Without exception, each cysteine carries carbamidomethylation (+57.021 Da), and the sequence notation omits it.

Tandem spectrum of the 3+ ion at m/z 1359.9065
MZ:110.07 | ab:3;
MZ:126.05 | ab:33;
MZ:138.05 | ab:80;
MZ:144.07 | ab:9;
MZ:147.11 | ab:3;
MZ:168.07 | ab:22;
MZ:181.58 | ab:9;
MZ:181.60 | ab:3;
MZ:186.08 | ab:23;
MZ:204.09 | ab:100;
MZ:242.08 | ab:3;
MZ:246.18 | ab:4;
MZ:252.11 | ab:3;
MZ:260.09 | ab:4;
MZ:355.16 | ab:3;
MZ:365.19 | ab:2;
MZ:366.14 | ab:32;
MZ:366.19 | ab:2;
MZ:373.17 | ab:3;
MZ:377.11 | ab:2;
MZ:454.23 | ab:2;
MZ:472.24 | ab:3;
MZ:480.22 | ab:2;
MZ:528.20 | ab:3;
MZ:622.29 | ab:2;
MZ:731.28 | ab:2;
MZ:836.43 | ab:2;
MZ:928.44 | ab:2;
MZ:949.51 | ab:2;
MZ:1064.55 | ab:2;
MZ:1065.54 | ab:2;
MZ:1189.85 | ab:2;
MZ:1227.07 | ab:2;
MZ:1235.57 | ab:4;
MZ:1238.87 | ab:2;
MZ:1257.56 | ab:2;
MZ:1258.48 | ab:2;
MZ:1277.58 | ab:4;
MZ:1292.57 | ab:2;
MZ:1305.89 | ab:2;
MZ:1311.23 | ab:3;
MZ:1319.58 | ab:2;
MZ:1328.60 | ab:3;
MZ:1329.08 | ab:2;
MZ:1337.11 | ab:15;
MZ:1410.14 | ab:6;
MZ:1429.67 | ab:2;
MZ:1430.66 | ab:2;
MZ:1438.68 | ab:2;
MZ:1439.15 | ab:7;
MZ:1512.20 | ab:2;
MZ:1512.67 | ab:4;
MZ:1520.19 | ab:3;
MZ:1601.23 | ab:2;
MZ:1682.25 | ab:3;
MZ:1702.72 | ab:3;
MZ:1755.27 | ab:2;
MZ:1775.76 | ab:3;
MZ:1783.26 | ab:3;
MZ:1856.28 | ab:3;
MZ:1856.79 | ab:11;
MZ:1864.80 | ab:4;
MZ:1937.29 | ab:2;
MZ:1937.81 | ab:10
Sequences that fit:
  DGSIVIHNLDYSDN(HexNAc4Hex4Fuc1)GTFTCDVK with an M+1 precursor | 90%
Modifications: an N-glycan of composition HexNAc4Hex4Fuc1 on N14 | Formula: C167H262N32O83S | Calculated mass: 4075.6985 Da | Bond coverage: 9 of 21 | Organism: Homo sapiens | Order taken from the database: D1-S3, I6-N8, D10-D13, N14-F17, T18-D20
Peak labels:
ion	m/z
imm H	110.07
oxonium HexNAc fragment	138.05
oxonium HexNAc fragment	144.07
y1	147.11
oxonium HexNAc-2H2O	168.07
oxonium HexNAc-H2O	186.08
oxonium HexNAc	204.09
b3-H2O	242.08
y2	246.18
internal HN	252.11
b3	260.09
b4-H2O	355.16
internal IHN	365.19
oxonium HexHexNAc	366.14
b4	373.17
internal TCD	377.11
b5-H2O	454.23
b5	472.24
oxonium Hex2HexNAc	528.20
y5	622.29
b8	836.43
b9	949.51
Y0++	1235.57
Y1++	1337.11
Y1+Fuc++	1410.14
b13	1429.67
b13 iso1	1430.66

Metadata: The sample analysed here came from Homo sapiens. Conditions of this sample: material: sural nerve tissue, fresh frozen; extract: RIPA buffer, Bullet Blender. The peptides result from digestion with trypsin. Acquisition details: instrument Orbitrap Eclipse, fragmentation HCD.